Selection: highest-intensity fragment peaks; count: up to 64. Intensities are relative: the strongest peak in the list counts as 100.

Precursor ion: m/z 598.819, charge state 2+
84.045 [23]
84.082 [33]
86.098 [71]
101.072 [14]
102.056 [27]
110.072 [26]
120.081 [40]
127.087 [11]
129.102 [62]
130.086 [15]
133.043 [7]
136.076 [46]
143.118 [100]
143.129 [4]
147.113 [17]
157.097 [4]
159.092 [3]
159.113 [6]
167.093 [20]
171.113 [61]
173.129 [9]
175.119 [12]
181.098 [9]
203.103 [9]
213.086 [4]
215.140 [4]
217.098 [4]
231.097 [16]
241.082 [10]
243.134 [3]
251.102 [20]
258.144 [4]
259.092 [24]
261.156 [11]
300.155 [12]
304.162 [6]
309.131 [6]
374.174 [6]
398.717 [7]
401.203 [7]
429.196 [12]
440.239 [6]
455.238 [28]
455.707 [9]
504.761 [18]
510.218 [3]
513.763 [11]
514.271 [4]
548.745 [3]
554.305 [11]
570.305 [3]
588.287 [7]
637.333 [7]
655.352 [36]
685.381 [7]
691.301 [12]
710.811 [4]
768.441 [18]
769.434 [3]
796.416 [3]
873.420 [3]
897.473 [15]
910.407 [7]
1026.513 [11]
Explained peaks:
143.12: a2
86.10: imm(L/I)
129.10: y1-H2O
171.11: b2
655.35: y5
84.08: imm(K-NH3)
455.24: y3
102.06: imm(E)
110.07: imm(H)
259.09: int(EE)
84.05: imm(E-H2O)
768.44: y6
504.76: y8-H2O++
147.11: y1
231.10: int(EE-CO)
130.09: y1-NH3
897.47: y7
429.20: b4
300.16: b3
261.16: y2
554.31: y4
513.76: y8++
1026.51: y8
241.08: int(EE-H2O)
401.20: a4
637.33: y5-H2O
440.24: y7-H2O++
309.13: int(H(cam)N)
215.14: int(IT)
243.13: int(LE)
570.31: y9++
Match: GLEEITVH(cam)NK [probable, 90%]
PTMs: carbamidomethylation on H8 | Molecular formula: C51H85N15O18 | Calculated monoisotopic mass: 1195.6197 Da | Cleavages seen: 9 of 9 | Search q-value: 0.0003 | Residues whose order the peaks leave open: none

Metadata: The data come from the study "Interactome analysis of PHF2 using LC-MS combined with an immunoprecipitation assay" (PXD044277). The sample was obtained from Homo sapiens. Sample conditions: strain: HepG2; material: cells; genotype: overexpression of Flag/SBP-tagged PHF2; extract: anti-Flag affinity pull-down; treatment: bait: Flag/SBP-PHF2. The digest was prepared with trypsin. Fragmentation by HCD; spectra measured on Q Exactive.